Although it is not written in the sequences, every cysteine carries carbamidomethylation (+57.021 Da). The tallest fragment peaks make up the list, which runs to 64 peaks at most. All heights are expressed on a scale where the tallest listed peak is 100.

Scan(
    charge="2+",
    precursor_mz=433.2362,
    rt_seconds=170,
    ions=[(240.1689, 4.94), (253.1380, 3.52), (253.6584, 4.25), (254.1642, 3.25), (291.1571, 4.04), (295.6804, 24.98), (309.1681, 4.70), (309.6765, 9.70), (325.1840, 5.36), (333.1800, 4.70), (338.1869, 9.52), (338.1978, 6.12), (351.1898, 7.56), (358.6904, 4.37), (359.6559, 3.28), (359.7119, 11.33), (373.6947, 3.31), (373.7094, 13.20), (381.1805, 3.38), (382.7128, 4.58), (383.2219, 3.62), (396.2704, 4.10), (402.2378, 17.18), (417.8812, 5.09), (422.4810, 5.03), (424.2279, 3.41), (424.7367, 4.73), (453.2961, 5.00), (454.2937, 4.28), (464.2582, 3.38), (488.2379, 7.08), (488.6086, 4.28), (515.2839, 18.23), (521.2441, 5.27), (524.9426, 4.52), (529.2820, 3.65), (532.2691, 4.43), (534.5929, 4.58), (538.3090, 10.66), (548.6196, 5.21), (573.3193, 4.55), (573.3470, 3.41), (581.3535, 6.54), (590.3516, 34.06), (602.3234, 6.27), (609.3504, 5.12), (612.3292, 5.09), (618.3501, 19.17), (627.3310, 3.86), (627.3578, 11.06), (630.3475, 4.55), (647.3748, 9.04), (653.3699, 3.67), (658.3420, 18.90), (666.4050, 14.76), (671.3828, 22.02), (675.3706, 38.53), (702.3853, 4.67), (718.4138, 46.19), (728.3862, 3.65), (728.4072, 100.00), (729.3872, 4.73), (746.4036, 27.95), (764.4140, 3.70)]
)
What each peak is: 515.2839 = y6 | 671.3828 = y7 +R | 728.4072 = y8 +G | 351.1898 = b3 +HGR | 253.1380 = b5(2+) +PG | 618.3501 = b6 +I | 309.6765 = b6(2+) | 675.3706 = b7 +G | 338.1869 = b7(2+) | 746.4036 = b8 +A | 373.7094 = b8(2+) | 653.3699 = y7-18 | 333.1800 = b3-18 | 488.2379 = b5-17 | 658.3420 = b7-17 | 728.3862 = b8-18 | 729.3872 = b8-17 | 590.3516 = a6 | 647.3748 = a7 | 718.4138 = a8 | 424.2279 = prec-18(2+) | 254.1642 = RP internal
Candidate sequences: {"HGRPGIGAT": "almost certain"}
Modified residues: none
Precursor error: +1.4 ppm
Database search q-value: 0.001

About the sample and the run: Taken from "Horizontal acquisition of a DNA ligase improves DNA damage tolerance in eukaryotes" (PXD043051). Species of origin: Adineta vaga. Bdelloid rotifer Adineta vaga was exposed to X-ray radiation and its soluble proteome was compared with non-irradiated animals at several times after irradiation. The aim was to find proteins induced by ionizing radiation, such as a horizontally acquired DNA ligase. Sample details: material: whole animal soluble protein extract. The protease used was trypsin. Run on timsTOF Pro.